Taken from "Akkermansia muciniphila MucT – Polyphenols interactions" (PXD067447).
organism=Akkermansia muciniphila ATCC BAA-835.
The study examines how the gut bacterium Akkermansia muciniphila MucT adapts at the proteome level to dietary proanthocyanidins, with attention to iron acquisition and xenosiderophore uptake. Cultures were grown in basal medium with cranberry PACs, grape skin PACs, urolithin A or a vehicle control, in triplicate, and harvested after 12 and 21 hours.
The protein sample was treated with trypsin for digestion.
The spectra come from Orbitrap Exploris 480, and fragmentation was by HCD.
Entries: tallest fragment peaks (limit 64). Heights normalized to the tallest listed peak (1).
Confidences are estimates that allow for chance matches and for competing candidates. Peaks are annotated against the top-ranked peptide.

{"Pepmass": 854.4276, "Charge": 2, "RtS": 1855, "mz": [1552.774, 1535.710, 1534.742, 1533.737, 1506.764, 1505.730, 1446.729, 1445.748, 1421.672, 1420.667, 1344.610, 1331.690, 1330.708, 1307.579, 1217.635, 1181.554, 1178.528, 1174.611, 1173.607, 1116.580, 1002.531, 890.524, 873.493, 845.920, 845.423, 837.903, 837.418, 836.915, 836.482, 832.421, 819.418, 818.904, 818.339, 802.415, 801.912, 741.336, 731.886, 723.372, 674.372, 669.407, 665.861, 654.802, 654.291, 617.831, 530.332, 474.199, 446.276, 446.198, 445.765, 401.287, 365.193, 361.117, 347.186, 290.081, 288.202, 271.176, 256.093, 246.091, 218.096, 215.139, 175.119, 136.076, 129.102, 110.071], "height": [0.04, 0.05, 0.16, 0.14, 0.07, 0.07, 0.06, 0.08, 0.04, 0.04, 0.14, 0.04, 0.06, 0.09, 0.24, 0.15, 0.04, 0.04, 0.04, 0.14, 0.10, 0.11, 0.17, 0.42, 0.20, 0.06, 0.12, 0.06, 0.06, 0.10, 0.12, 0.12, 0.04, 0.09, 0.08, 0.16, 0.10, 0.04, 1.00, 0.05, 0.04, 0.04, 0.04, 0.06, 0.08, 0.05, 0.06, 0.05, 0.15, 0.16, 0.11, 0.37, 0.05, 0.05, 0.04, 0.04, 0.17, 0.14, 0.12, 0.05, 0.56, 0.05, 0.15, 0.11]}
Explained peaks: {"175.119": "y1 +R", "288.202": "y2 +L", "401.287": "y3 +L", "530.332": "y4 +E", "890.524": "y7 +GFR", "445.765": "y7^2", "617.831": "y10^2 +TNE", "674.372": "y11^2 +I", "731.886": "y12^2 +D", "818.904": "y13^2 +C[Propionamide]", "246.091": "b2 +AC[Propionamide]", "361.117": "b3 +D", "474.199": "b4 +I", "818.339": "b7 +TNE", "1178.528": "b10 +GFR", "1307.579": "b11 +E", "654.291": "b11^2", "1420.667": "b12 +L", "1533.737": "b13 +L", "271.176": "y2-NH3", "669.407": "y5-NH3", "873.493": "y7-NH3", "1002.531": "y8-NH3", "1116.580": "y9-NH3", "1217.635": "y10-NH3", "1330.708": "y11-NH3", "665.861": "y11-NH3^2", "1445.748": "y12-NH3", "723.372": "y12-NH3^2", "218.096": "a2", "845.423": "prec-H2O^2", "845.920": "prec-NH3^2", "215.139": "internal IT", "290.081": "internal C[Propionamide]D", "1421.672": "b12+i", "1534.742": "b13+i"}
Peptide call: AC[Propionamide]DITNEGFRELLR - 0.90
Modifications: propionamide on C2
Formula: C72H118N22O24S
Monoisotopic mass: 1706.8410 Da
Explained intensity: 69%
From protein: Xaa-Pro aminopeptidase (Amuc_1106, B2UR47)
Protein's organism: Akkermansia muciniphila
Order taken from the database: T5-E7, G8-R10